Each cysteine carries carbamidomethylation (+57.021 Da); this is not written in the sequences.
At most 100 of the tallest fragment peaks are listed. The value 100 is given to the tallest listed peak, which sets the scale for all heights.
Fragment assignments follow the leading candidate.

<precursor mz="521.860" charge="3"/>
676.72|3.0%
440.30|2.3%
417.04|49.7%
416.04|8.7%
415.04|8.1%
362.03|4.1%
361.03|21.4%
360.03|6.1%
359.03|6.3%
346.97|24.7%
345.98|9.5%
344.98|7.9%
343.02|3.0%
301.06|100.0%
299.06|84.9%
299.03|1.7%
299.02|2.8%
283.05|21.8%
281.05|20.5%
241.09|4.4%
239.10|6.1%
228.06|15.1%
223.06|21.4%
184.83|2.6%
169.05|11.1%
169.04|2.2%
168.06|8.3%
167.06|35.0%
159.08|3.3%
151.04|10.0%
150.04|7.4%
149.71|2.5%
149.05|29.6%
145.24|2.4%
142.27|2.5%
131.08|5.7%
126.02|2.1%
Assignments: nothing assigned
Proposed peptide: no peptide assigned
Observed mass: 1562.558 Da

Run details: Taxonomy: Homo sapiens. The study evaluates pre-fractionation methods for enriching intrinsically disordered proteins, which resist aggregation under harsh conditions. MDA-MB-231 breast cancer cells were extracted with perchloric acid (or heat) and compared with a total protein extract by label-free proteomics. Recorded for this sample: strain: MDA-MB-231; material: cells; health: breast adenocarcinoma; medium: DMEM with 10% fetal bovine serum; extract: perchloric acid extraction (5%). Protease for the digest: trypsin. Instrument = Orbitrap Exploris 240; fragmentation = HCD.